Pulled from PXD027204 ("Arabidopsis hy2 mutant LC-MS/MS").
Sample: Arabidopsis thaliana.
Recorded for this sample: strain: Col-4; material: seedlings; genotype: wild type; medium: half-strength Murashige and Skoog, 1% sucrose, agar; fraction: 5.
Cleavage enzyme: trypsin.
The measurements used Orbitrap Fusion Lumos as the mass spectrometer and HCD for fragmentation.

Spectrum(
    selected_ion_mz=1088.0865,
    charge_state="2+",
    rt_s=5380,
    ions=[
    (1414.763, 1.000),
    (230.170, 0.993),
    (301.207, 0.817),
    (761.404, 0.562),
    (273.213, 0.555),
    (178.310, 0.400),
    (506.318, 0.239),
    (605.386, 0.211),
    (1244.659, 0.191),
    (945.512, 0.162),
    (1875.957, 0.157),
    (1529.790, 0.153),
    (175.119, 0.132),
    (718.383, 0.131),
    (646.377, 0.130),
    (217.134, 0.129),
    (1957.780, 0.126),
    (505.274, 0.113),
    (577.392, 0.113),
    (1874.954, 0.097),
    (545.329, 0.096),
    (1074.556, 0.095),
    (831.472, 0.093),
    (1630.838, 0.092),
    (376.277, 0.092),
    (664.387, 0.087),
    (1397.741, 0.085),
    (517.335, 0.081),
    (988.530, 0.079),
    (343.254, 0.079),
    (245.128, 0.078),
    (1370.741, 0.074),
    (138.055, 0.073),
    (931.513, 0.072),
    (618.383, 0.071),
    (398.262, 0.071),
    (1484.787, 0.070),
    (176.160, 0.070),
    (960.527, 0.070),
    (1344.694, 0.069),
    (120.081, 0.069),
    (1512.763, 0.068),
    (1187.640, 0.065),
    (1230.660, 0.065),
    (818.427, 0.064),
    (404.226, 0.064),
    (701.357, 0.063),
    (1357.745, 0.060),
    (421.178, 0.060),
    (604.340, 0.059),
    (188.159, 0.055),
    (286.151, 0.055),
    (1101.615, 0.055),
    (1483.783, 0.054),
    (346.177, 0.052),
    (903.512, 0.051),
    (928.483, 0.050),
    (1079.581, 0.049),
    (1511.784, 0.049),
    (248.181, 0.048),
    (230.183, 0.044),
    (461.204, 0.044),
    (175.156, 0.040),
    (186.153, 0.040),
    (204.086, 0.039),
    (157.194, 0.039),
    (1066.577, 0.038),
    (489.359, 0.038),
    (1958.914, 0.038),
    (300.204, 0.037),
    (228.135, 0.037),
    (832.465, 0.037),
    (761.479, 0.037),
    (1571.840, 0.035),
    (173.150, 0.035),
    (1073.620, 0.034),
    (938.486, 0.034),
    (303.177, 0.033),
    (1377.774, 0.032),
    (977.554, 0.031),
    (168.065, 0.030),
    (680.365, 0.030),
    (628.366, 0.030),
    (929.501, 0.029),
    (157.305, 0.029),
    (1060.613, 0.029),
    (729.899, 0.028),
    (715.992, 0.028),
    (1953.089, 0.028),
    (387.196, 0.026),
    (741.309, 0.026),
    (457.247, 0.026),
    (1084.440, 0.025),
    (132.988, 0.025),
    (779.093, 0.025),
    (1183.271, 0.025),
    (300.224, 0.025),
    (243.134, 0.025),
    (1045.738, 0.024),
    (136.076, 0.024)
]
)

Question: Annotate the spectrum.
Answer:
175.119,y1 +R
303.177,y2 +Q
404.226,y3 +T
505.274,y4 +T
604.340,y5 +V
718.383,y6 +N
831.472,y7 +I
945.512,y8 +N
1074.556,y9 +E
1187.640,y10 +L
1244.659,y11 +G
1357.745,y12 +L
1414.763,y13 +G
1529.790,y14 +N(deam)
1630.838,y15 +T
1874.954,y17 +PF
301.207,b1 +(tmt)-A
398.262,b2 +P
545.329,b3 +F
646.377,b4 +T
761.404,b5 +N(deam)
818.427,b6 +G
931.513,b7 +L
988.530,b8 +G
1101.615,b9 +L
1230.660,b10 +E
1344.694,b11 +N
1571.840,b13 +IN
286.151,y2-NH3
387.196,y3-NH3
701.357,y6-NH3
928.483,y8-NH3
1397.741,y13-NH3
1511.784,y14-H2O
1512.763,y14-NH3
628.366,b4-H2O
273.213,a1
517.335,a3
618.383,a4
903.512,a7
1073.620,a9
1079.581,precursor-NH3^2+
217.134,int PF-CO
228.135,int NI
243.134,int LE
245.128,int PF
346.177,int PFT
461.204,int PFTN(deam)
120.081,imm F
230.170,whole tag
1875.957,y17 13C

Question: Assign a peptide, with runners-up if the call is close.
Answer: (tmt)-APFTN(deam)GLGLENINVTTQR
Conf.: 99%
Alternative assignments: -